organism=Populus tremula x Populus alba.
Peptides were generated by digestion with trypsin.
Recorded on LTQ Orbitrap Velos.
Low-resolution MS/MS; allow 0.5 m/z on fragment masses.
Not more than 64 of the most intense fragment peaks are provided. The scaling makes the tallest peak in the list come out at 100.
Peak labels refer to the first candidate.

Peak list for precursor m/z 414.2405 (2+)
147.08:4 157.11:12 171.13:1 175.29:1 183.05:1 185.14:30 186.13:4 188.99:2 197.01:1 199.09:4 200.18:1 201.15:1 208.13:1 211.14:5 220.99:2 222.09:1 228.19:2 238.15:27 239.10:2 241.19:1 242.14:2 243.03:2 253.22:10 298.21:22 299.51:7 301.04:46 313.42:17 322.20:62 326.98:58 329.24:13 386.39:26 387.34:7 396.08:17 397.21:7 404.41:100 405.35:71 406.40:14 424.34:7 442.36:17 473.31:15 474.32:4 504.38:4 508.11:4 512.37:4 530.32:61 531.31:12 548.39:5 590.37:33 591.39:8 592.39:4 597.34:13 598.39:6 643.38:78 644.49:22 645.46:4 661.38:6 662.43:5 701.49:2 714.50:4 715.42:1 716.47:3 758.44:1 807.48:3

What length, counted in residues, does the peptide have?
9 residues.

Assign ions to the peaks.
329.24 → y3
386.39 → y4
473.31 → y5
530.32 → y6
643.38 → y7
322.20 → y7++
714.50 → y8
185.14 → b2
298.21 → b3
442.36 → b5
512.37 → y6-H2O
313.42 → y7-H2O++
424.34 → b5-H2O
157.11 → y1-H2O or a2
387.34 → y4 M+1
474.32 → y5 M+1
531.31 → y6 M+1
644.49 → y7 M+1
715.42 → y8 M+1

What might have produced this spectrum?
LALGSGPGR
Confidence: 99%